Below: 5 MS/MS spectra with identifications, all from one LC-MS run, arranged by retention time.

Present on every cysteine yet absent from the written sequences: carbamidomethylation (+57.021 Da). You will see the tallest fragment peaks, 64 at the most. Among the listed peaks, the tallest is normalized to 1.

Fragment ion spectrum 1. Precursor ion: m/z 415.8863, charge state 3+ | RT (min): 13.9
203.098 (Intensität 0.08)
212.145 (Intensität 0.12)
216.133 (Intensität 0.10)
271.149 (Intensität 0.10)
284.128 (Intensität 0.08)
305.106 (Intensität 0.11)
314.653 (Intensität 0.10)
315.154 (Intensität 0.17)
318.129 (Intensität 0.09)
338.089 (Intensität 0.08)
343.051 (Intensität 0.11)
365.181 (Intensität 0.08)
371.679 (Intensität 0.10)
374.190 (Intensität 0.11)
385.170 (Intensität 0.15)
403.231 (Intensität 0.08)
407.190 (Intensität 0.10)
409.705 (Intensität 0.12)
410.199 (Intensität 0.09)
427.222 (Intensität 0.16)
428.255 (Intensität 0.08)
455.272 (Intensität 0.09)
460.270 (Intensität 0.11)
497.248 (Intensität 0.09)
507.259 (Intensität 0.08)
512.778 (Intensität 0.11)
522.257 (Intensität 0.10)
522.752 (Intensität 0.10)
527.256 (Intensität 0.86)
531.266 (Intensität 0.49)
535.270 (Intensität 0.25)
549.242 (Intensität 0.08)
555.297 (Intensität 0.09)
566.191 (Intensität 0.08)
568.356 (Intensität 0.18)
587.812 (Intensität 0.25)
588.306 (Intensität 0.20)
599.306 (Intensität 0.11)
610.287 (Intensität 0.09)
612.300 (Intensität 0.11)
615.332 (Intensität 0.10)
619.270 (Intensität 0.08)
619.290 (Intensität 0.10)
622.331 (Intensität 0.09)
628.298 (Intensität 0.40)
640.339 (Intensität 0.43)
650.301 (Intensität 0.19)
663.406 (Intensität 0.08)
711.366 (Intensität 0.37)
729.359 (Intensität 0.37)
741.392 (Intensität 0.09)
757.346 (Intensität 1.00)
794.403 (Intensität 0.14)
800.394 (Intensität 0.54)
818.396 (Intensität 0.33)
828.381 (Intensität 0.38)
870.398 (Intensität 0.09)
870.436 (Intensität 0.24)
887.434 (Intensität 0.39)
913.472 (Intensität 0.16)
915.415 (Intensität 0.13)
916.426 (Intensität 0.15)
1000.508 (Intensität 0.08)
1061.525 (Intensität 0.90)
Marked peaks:
- y5, 535.27
- y6 +D, 650.30
- y8 +PA, 818.40
- y8²⁺, 409.71
- y10 +SR, 1061.53
- y10²⁺, 531.27
- y11²⁺ +L, 587.81
- b4, 428.26
- b7 +PAD, 711.37
- y2-H2O, 216.13
- y8-H2O, 800.39
- y10-H2O²⁺, 522.26
- y10-NH3²⁺, 522.75
- b8-H2O, 794.40
- internal-PADT, 385.17
What it could be:
1) ALSRPADTEASK (confidence 90%)

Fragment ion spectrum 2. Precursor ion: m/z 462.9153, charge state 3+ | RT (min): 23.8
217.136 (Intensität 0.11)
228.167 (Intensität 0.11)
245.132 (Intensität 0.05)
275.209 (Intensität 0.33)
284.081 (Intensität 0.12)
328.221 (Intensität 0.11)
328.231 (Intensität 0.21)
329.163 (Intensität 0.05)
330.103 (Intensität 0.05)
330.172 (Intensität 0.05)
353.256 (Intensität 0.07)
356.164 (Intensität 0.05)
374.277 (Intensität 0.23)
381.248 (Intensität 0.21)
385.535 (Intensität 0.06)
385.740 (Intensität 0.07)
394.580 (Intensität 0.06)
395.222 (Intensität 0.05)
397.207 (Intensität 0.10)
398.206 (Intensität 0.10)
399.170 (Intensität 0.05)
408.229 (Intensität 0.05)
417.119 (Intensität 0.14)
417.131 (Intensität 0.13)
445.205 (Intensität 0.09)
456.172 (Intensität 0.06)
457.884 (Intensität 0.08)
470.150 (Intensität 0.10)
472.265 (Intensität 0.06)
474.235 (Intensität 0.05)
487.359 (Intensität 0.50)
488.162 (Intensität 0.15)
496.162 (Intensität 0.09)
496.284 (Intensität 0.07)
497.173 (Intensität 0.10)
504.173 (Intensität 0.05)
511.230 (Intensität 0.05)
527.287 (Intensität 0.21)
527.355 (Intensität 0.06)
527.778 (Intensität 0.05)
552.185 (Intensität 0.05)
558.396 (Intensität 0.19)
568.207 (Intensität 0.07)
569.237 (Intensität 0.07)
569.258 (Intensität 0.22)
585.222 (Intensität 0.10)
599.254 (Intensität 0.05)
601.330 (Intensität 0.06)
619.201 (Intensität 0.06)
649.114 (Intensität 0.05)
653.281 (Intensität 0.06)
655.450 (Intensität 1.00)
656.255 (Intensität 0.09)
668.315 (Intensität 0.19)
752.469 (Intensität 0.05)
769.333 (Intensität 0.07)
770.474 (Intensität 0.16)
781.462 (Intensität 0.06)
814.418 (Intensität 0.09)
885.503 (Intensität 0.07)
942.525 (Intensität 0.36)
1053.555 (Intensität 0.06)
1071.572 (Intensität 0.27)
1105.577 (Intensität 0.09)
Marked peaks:
- y2 +KK, 275.21
- y3 +V, 374.28
- y4 +L, 487.36
- y5 +A, 558.40
- y6 +P, 655.45
- y6²⁺, 328.23
- y7 +D, 770.47
- y7²⁺, 385.74
- y8 +D, 885.50
- y9 +G, 942.53
- y10 +E, 1071.57
- b2 +IM, 245.13
- b4 +AE, 445.21
- y7-H2O, 752.47
- y10-H2O, 1053.56
- y10-H2O²⁺, 527.29
- y10-NH3²⁺, 527.78
- b6-H2O, 599.25
- a2, 217.14
- internal-PALV, 381.25
- internal-DPAL, 397.21
What it could be:
1) IMAEGDDPALVKK (confidence 99%)

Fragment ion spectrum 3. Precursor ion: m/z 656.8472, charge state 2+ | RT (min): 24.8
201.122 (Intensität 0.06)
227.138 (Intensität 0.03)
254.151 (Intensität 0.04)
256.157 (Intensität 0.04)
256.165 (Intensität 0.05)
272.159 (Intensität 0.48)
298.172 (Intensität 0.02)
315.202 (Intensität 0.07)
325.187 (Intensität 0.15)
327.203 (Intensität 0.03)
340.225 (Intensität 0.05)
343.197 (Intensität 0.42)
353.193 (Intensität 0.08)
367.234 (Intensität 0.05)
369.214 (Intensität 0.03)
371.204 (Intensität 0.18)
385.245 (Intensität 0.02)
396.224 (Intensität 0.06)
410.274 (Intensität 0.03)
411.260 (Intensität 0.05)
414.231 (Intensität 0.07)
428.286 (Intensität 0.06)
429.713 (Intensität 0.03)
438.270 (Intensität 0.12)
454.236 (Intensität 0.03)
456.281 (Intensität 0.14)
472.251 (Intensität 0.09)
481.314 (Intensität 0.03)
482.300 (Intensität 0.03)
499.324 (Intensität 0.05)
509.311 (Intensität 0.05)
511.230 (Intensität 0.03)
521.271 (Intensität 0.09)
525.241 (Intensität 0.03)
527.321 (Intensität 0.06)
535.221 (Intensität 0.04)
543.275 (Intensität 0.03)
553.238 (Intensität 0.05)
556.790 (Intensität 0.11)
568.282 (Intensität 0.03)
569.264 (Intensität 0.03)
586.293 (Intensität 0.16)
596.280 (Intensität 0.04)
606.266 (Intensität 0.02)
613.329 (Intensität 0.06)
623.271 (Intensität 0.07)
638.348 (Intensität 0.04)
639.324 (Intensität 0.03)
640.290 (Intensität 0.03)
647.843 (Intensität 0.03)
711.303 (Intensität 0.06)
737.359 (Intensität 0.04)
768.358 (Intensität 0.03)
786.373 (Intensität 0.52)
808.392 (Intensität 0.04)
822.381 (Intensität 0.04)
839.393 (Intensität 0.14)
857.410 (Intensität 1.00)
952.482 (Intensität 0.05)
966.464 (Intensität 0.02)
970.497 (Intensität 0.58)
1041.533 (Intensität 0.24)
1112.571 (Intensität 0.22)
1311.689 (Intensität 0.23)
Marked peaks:
- y3 +HSK, 371.20
- y4 +T, 472.25
- y5 +N, 586.29
- y7 +EA, 786.37
- y8 +A, 857.41
- y9 +L, 970.50
- y10 +A, 1041.53
- y10²⁺, 521.27
- y11 +A, 1112.57
- y11²⁺, 556.79
- y12²⁺ +L, 613.33
- b2 +SL, 201.12
- b3 +A, 272.16
- b4 +A, 343.20
- b5 +L, 456.28
- b6 +A, 527.32
- y3-H2O, 353.19
- y4-H2O, 454.24
- y5-H2O, 568.28
- y5-NH3, 569.26
- y6-H2O, 639.32
- y7-H2O, 768.36
- y8-H2O, 839.39
- y9-H2O, 952.48
- b3-H2O, 254.15
- b4-H2O, 325.19
- b5-H2O, 438.27
- b6-H2O, 509.31
- b7-H2O, 638.35
- a4, 315.20
- a5, 428.29
- a6, 499.32
- precursor-H2O²⁺, 647.84
- internal-LAA, 256.17
- internal-AALA, 327.20
What it could be:
1) SLAALAEANTHSK (confidence 99%)

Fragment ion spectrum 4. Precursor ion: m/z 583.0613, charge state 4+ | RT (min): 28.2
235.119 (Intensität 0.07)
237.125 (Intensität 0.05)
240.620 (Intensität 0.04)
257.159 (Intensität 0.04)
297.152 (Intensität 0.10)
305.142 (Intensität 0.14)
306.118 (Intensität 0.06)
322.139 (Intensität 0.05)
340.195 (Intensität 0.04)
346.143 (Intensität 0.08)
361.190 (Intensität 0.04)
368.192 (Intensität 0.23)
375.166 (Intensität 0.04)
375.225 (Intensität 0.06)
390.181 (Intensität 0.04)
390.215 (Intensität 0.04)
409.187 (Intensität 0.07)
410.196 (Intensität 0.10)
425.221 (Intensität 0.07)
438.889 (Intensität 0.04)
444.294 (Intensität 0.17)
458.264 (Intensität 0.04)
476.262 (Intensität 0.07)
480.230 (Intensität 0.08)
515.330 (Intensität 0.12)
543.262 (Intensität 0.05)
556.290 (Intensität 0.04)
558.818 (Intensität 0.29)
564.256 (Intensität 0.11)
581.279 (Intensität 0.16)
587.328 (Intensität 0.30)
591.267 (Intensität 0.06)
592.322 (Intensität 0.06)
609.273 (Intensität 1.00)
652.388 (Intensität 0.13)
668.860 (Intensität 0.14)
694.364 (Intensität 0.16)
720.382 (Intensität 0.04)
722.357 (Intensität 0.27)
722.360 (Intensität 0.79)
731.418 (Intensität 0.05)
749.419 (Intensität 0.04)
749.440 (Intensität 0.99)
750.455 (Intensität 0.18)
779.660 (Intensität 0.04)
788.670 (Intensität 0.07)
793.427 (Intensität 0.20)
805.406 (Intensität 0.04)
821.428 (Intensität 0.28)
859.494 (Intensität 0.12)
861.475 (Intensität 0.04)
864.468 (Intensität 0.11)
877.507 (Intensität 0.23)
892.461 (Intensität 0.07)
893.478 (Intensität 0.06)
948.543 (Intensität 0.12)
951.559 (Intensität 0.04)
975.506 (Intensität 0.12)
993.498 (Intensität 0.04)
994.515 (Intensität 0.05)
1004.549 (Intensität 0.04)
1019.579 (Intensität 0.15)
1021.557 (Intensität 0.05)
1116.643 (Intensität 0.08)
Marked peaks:
- y4, 444.29
- y5 +A, 515.33
- y6 +H, 652.39
- y7 +P, 749.44
- y7²⁺, 375.23
- y8 +Q, 877.51
- y9 +A, 948.54
- y10 +A, 1019.58
- y11 +P, 1116.64
- y11²⁺, 558.82
- y12²⁺ +G, 587.33
- y13²⁺ +Y, 668.86
- b4, 480.23
- b4²⁺, 240.62
- b5 +E, 609.27
- b5²⁺, 305.14
- b6 +I, 722.36
- b7 +V, 821.43
- b8 +A, 892.46
- b9 +T, 993.50
- y2-NH3, 257.16
- b5-H2O, 591.27
- b9-H2O, 975.51
- a5, 581.28
- a6, 694.36
- a7, 793.43
- a8, 864.47
- internal-PH, 235.12
- internal-TYG, 322.14
- internal-PAAQ, 368.19
- internal-PHAVA, 476.26
What it could be:
1) RHDAEIVATYGPAAQPHAVAVR (confidence 99%)

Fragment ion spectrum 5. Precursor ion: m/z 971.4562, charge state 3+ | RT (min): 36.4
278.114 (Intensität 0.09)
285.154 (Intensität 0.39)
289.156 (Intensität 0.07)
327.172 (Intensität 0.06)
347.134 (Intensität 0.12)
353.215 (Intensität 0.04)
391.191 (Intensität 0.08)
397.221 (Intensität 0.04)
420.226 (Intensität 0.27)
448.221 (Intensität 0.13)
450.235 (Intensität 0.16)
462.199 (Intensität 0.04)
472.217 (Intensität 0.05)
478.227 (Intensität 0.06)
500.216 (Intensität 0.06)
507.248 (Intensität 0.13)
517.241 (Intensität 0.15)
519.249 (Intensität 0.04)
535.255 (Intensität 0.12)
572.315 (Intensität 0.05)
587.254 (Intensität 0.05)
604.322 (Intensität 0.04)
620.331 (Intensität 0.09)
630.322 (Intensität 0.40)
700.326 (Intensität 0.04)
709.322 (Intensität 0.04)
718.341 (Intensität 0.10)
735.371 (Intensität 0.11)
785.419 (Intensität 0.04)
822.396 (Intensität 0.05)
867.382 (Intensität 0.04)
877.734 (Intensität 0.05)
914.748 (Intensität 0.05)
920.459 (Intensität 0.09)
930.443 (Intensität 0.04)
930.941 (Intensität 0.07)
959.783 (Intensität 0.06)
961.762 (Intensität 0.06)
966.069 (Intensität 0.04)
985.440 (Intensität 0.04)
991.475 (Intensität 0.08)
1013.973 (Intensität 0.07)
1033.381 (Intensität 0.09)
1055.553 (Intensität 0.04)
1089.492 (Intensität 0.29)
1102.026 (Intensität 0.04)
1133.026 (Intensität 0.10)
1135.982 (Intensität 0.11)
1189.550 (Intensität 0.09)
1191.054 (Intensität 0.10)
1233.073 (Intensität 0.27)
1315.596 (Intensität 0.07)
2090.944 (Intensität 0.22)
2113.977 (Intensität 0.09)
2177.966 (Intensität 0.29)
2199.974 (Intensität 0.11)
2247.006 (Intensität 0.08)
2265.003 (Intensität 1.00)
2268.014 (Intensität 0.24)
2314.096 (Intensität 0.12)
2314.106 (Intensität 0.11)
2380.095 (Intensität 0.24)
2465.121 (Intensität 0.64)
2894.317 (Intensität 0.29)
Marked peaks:
- y8, 920.46
- y9 +A, 991.48
- y18²⁺, 930.44
- y20 +AC, 2090.94
- y21 +S, 2177.97
- y21²⁺, 1089.49
- y22 +S, 2265.00
- y22²⁺, 1133.03
- y23²⁺ +I, 1189.55
- y24 +S, 2465.12
- y24²⁺, 1233.07
- y26³⁺ +NY, 914.75
- b3 +GIN, 285.15
- b4 +Y, 448.22
- b5 +S, 535.26
- b7 +IS, 735.37
- b8 +S, 822.40
- y4-NH3, 462.20
- y7-CH4SO, 785.42
- y11-CH4SO, 1055.55
- y21-CH4SO, 2113.98
- y22-H2O, 2247.01
- y23-CH4SO, 2314.10
- b5-H2O, 517.24
- b6-H2O, 630.32
- b7-NH3, 718.34
- a4, 420.23
- internal-NY, 278.11
- internal-INYS, 478.23
- y18²⁺ M+1, 930.94
What it could be:
1) GINYSISSACATSAHCIGAAAEQIQM(ox)GK (confidence 90%)

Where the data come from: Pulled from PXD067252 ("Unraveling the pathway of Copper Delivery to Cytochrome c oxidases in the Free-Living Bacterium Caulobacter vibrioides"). Organism of origin: Caulobacter vibrioides NA1000. The sample: strain: NA1000; material: whole cells. Digestion was done with trypsin. What were the spectra measured on? timsTOF Pro.